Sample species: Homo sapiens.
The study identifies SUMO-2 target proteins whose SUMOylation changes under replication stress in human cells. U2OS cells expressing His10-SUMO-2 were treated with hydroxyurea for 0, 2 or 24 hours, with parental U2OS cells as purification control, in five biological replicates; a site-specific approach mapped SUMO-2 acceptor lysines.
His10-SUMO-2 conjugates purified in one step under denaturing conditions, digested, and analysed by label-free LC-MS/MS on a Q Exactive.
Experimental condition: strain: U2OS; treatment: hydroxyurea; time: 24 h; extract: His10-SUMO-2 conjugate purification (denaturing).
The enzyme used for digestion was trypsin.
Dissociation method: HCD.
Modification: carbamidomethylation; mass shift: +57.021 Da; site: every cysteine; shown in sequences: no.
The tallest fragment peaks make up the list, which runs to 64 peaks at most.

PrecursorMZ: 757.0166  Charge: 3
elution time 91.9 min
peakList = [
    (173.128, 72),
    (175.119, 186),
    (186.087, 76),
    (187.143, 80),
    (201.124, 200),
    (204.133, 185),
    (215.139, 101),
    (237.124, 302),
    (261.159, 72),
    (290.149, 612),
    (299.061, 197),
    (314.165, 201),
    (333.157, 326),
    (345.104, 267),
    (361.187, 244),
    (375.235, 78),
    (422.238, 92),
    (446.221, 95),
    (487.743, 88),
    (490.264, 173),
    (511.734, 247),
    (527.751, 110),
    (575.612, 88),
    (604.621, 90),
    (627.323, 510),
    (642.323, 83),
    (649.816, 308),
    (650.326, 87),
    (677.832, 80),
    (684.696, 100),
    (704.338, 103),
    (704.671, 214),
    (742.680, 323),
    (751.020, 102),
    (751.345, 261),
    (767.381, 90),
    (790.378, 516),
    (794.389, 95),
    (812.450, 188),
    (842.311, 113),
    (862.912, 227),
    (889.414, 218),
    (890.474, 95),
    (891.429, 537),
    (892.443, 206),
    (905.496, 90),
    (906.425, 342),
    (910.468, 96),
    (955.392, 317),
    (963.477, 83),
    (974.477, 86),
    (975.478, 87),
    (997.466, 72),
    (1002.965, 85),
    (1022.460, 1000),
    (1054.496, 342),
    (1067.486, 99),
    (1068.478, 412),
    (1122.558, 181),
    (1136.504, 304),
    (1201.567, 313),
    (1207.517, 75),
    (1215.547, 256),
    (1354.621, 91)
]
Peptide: [Carbamyl]-DGEISHCLLFYTYHDVTR [confident]
PTMs: carbamylation on the N-terminus | Molecular formula: C100H145N27O32S | Monoisotopic mass: 2268.0270 Da | Error: +0.4 ppm | Bonds covered: 15 of 17 | From protein: RecQ-like DNA helicase BLM (BLM, P54132) | Taxon: Homo sapiens | Order taken from the database: G2-E3, V16-T17
Peak assignments:
- int(IS-CO), 173.128
- y1, 175.119
- int(IS), 201.124
- y4-NH3++, 237.124
- int(LF), 261.159
- y5++, 314.165
- b3, 345.104
- y3, 375.235
- y7++, 446.221
- y4, 490.264
- y8++, 527.751
- y5, 627.323
- y17+++, 704.338
- y17+++ iso1, 704.671
- prec-H2O+++, 751.020
- prec-NH3+++, 751.345
- y6, 790.378
- y12++, 794.389
- b7, 842.311
- y13++, 862.912
- y7, 891.429
- y14++, 906.425
- b8, 955.392
- y8, 1054.496
- b9, 1068.478
- y9, 1201.567
- b10, 1215.547